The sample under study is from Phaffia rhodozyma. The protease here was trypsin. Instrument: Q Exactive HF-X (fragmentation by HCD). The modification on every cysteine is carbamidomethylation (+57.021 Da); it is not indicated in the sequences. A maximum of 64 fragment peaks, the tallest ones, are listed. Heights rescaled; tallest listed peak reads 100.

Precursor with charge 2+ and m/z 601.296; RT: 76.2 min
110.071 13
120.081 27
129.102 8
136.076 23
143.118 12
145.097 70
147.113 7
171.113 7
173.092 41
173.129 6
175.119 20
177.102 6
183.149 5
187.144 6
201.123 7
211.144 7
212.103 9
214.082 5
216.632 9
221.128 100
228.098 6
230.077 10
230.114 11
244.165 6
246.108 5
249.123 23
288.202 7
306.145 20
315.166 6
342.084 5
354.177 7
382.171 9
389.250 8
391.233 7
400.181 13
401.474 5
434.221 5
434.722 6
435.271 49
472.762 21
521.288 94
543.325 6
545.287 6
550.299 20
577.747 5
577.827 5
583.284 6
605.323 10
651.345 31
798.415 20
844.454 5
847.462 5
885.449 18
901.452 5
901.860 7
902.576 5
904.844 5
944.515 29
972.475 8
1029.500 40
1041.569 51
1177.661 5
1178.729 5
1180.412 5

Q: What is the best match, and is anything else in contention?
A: TAGSSFTN(deam)FLR [near certain]

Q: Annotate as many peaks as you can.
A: y1 +R (175.12), y2 +L (288.20), y3 +F (435.27), y4 +N(deam) (550.30), y5 +T (651.35), y6 +F (798.42), y7 +S (885.45), y8 +S (972.48), y9 +G (1029.50), b2 +TA (173.09), b3 +G (230.11), y7-H2O^2 (434.22), b3-H2O (212.10), a2 (145.10), imm(F) (120.08)

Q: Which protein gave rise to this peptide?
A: Uricase (A0A0F7SNW7), residues 172 to 182; number of other genes with the same peptide: 1.